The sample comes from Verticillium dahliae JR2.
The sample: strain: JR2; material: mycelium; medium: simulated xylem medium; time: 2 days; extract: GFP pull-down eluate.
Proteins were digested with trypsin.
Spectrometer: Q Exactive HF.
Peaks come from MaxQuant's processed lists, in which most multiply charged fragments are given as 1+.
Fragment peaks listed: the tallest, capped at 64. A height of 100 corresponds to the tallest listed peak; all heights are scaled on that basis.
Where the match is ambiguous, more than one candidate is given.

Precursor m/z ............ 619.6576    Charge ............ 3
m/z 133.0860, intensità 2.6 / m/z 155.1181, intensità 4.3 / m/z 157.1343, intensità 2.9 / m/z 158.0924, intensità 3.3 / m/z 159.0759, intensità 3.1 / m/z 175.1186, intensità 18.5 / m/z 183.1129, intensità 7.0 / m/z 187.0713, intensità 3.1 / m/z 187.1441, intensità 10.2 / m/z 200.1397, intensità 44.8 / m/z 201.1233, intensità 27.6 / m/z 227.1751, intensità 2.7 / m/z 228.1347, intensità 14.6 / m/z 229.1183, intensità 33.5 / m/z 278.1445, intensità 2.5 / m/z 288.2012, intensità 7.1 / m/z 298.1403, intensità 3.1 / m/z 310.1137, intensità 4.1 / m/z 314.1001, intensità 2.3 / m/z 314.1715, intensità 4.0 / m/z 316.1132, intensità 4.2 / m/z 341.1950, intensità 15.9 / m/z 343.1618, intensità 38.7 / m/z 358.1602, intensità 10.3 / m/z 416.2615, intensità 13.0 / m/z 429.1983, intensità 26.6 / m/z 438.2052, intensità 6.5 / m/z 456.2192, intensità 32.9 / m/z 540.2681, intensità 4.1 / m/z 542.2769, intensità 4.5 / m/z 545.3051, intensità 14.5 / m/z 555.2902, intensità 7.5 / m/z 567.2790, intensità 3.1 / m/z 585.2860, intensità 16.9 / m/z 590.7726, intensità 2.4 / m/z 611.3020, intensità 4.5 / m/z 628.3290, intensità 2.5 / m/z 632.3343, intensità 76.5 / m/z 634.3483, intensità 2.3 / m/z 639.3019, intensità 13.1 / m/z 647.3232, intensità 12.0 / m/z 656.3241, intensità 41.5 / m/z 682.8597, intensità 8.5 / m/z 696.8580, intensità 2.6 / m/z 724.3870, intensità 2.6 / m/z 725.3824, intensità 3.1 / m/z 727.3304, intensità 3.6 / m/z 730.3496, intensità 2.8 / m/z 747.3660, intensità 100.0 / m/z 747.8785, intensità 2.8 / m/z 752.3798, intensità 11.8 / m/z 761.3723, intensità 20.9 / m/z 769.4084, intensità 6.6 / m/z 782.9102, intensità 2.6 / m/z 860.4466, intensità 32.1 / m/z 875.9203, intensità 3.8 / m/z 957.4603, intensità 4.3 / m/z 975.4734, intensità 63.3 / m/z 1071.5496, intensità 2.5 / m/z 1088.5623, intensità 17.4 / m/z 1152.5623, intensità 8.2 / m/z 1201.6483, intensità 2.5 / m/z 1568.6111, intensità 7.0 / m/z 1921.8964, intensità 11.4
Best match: [Carbamidomethyl]-GIDLEALLDLDSEQLR
P(correct): 70%
Other candidates: none of these, 30%
Neutral mass: 1855.951 Da
Marked peaks: [(175.1186, "y(1) +R"), (288.2012, "y(2) +L"), (416.2615, "y(3) +Q"), (545.3051, "y(4) +E"), (632.3343, "y(5) +S"), (747.3660, "y(6) +D"), (860.4466, "y(7) +L"), (975.4734, "y(8) +D"), (1088.5623, "y(9) +L"), (1201.6483, "y(10) +L"), (228.1347, "b(2) +[Carbamidomethyl]-GI"), (343.1618, "b(3) +D"), (585.2860, "b(5) +LE"), (656.3241, "b(6) +A"), (769.4084, "b(7) +L"), (158.0924, "y(1)-NH3"), (957.4603, "y(8)-H2O"), (628.3290, "y(11)-NH3++"), (567.2790, "b(5)-H2O"), (200.1397, "a(2)"), (201.1233, "int(ID-CO)"), (227.1751, "int(LL)"), (229.1183, "int(ID)"), (314.1715, "int(LEA)"), (358.1602, "int(DLE)"), (429.1983, "int(DLEA)")]